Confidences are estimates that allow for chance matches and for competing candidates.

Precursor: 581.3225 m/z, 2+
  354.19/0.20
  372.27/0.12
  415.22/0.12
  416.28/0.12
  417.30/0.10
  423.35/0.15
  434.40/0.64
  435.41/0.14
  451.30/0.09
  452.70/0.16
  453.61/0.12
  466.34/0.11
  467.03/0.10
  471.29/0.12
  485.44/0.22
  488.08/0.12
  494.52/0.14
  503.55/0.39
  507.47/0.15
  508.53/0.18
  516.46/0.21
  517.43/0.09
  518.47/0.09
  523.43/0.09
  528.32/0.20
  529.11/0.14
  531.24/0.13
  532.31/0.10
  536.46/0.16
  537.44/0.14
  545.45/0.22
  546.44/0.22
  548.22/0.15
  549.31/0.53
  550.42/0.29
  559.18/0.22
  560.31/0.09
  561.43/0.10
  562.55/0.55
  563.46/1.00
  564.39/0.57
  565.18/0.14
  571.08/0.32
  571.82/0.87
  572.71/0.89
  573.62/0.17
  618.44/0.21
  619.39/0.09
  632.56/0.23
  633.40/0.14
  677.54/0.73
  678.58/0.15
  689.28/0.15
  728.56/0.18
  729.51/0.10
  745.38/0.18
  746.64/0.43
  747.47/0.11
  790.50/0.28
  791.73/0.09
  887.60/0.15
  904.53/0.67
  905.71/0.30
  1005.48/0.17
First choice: [+57.0215]-VTNIKDGTTR
Est. probability: 85%
PTMs: carbamidomethylation on the N-terminus
Theoretical neutral mass: 1160.6150 Da
Precursor error: +13.3 ppm
Bonds covered: 6 of 9
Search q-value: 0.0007
Source protein: Argininosuccinate synthase (Ass1, P16460)
Order taken from the database: G7-R10
Annotation: 572.71 -> precursor-H2O 2+, 677.54 -> y6, 904.53 -> y8, 434.40 -> y4, 549.31 -> y5, 503.55 -> y9 2+, 905.71 -> y8 M+1, 790.50 -> y7, 485.44 -> b4, 354.19 -> b3-H2O, 728.56 -> b6, 1005.48 -> y9, 678.58 -> y6 M+1, 435.41 -> y4 M+1, 416.28 -> y4-H2O, 372.27 -> b3, 729.51 -> b6 M+1

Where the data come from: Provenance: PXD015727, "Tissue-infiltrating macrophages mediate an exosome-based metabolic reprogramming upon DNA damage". Species of origin: Mus musculus. Sample details: run type: fraction series; material: bone marrow-derived macrophage conditioned medium; medium: serum-free medium; time: 24 hours culture; extract: SDS-PAGE gel slices, in-gel trypsin digest. Digestion was done with trypsin. Measurements were performed with LTQ Orbitrap as the instrument. Fragments were measured at unit resolution, so match them within 0.5 m/z.